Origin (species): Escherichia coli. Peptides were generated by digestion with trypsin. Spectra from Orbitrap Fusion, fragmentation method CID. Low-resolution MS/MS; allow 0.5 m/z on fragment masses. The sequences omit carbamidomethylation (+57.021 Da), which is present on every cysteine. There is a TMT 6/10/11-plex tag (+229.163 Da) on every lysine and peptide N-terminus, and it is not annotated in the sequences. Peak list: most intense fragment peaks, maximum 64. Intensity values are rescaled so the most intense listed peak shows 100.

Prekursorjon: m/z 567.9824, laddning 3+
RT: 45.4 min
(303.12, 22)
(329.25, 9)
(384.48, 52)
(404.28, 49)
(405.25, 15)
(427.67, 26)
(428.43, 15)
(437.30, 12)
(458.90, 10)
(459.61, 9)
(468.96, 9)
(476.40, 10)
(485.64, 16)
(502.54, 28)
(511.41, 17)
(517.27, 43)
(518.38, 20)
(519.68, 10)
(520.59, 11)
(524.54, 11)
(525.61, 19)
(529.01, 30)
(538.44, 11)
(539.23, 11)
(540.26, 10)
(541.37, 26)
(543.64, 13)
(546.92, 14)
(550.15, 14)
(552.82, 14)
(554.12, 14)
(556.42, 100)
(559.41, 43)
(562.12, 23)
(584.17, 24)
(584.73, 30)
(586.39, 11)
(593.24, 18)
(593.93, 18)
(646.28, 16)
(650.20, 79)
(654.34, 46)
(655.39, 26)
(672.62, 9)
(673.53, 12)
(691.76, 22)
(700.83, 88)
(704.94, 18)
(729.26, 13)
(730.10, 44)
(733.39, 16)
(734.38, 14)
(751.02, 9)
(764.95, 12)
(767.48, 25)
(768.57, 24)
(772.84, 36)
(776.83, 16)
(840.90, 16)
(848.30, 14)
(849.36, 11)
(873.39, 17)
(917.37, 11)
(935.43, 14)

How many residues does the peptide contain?
It contains 13 residues.

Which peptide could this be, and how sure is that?
1. VPIDISDSELTQR (confidence 0.99)

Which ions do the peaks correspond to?
303.12 → y2
329.25 → b1
404.28 → y3
405.25 → y3 iso1
517.27 → y4
518.38 → y4 iso1
529.01 → b8^2+
593.24 → b9^2+
646.28 → y5
650.20 → b10^2+
654.34 → b4
655.39 → b4 iso1
700.83 → b11^2+
733.39 → y6
767.48 → b5
848.30 → y7
935.43 → y8

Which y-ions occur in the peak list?
y2, y3, y4, y5, y6, y7 and y8.